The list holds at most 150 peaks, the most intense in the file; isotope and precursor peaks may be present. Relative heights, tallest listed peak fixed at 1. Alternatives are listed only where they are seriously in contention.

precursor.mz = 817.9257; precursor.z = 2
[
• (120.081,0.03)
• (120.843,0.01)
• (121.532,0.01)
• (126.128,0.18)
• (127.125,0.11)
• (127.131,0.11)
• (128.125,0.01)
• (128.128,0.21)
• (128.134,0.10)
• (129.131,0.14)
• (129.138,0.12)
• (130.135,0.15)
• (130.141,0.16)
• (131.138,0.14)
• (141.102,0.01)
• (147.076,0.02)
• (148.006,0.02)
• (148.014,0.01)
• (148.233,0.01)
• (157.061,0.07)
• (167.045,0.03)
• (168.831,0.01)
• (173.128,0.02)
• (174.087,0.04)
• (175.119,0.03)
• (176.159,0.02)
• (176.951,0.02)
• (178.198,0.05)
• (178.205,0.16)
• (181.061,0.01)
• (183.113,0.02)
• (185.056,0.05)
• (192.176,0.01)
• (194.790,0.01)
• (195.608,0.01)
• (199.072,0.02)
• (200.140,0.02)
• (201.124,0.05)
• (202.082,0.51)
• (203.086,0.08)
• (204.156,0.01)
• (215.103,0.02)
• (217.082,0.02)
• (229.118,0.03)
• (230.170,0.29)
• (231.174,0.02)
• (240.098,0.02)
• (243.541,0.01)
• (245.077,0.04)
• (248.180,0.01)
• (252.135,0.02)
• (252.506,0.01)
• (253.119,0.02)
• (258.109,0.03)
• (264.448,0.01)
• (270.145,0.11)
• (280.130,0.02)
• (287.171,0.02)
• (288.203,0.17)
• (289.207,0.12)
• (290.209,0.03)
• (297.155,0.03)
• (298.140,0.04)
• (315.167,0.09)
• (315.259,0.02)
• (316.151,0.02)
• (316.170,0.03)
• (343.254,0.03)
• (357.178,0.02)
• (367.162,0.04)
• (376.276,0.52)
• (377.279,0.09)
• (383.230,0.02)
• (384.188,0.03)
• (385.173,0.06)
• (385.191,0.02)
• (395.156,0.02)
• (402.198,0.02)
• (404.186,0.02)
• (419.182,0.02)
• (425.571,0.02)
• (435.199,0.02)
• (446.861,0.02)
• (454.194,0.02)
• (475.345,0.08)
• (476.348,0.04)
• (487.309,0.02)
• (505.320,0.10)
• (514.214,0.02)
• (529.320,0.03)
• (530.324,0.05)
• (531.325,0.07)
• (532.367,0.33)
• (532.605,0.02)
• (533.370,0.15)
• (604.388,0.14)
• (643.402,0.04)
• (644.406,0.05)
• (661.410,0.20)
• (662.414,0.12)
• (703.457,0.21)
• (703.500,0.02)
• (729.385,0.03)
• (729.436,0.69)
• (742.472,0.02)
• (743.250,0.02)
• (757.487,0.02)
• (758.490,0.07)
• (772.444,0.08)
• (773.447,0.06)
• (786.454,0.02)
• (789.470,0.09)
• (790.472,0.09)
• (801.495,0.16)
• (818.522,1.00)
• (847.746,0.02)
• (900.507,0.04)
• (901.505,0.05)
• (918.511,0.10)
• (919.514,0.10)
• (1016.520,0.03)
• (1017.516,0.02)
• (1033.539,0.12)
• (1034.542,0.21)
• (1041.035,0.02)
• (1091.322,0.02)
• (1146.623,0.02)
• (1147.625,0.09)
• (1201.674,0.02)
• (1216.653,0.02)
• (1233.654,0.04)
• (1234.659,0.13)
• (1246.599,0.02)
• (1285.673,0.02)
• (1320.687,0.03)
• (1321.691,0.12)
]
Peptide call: SNISSLDEQEGVK[TMT6plex] 99%
Modified residues: a TMT 6/10/11-plex tag on K13
Chemical formula: C65[13C]4H116N17[15N]O27
Mass error: +0.4 ppm
Cleavages seen: 11 of 12
What each peak is:
y(1)+	376.276
y(2)+	475.345
y(3)+	532.367
y(4)+	661.410
y(5)+	789.470
y(6)+	918.511
y(7)+	1033.539
y(8)+	1146.623
y(9)+	1233.654
y(10)+	1320.687
b(2)+	202.082
b(3)+	315.167
b(4)+	402.198
y(4)-H2O+	643.402
y(5)-NH3+	772.444
y(6)-H2O+	900.507
y(7)-NH3+	1016.520
b(2)-NH3+	185.056
b(3)-H2O+	297.155
b(3)-NH3+	298.140
b(4)-H2O+	384.188
b(4)-NH3+	385.173
a(2)+	174.087
a(3)+	287.171
int SLD	316.151
cleaved tag	230.170
reporter ion	126.128
reporter ion	127.125
reporter ion	127.131
reporter ion	128.125
reporter ion	128.128
reporter ion	128.134
reporter ion	129.131
reporter ion	129.138
reporter ion	130.135
reporter ion	130.141
reporter ion	131.138
b(2)+ 13C	203.086
cleaved tag 13C	231.174
b(3)+ 13C	316.170
y(1)+ 13C	377.279
y(2)+ 13C	476.348
y(3)+ 13C	533.370
y(4)+ 13C	662.414
y(5)-NH3+ 13C	773.447
y(5)+ 13C	790.472
y(6)+ 13C	919.514
y(7)-NH3+ 13C	1017.516

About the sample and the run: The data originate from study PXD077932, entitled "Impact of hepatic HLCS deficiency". The analysed material came from Mus musculus. The proteins underwent trypsin digestion. Spectra from Orbitrap Fusion Lumos, fragmentation method HCD.